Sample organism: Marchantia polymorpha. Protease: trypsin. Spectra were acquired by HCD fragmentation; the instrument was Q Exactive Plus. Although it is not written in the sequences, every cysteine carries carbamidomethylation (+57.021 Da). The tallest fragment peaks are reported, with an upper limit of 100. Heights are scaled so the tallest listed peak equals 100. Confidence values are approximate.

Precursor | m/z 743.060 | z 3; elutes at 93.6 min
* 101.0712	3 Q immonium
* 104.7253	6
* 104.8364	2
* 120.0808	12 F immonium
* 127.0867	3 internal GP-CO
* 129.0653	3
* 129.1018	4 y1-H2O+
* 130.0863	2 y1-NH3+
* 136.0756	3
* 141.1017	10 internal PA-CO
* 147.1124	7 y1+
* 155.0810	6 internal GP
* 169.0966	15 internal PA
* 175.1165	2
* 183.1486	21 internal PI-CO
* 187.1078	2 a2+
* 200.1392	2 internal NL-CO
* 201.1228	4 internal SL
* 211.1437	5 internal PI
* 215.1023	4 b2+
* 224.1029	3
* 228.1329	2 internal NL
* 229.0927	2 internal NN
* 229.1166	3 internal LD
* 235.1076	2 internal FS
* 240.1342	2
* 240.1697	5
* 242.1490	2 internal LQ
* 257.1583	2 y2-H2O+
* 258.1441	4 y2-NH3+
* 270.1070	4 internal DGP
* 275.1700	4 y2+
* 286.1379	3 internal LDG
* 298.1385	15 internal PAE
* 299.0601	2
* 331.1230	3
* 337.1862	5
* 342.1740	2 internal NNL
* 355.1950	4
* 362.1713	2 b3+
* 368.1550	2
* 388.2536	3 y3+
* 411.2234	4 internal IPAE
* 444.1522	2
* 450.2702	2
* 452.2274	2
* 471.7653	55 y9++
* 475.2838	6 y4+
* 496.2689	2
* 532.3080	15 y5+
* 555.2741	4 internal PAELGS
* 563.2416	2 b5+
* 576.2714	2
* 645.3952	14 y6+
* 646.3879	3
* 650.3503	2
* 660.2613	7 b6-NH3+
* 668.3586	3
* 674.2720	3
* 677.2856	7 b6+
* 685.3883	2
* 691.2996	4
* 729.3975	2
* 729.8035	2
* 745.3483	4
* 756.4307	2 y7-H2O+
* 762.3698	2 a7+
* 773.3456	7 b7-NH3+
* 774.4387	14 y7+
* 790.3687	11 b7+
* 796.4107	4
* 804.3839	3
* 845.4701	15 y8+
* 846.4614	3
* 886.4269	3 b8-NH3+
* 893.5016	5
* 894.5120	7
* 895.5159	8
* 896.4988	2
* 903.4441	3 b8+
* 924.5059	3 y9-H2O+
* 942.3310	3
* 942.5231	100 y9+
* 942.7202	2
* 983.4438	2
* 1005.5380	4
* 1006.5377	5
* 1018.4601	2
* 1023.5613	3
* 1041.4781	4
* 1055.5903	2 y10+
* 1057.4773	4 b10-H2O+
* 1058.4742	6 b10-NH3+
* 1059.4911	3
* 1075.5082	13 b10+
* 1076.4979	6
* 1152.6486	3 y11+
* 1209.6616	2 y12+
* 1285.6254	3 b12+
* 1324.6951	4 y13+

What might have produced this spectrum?
VDFSNNLLDGPIPAELGSLQK (firm, 99%)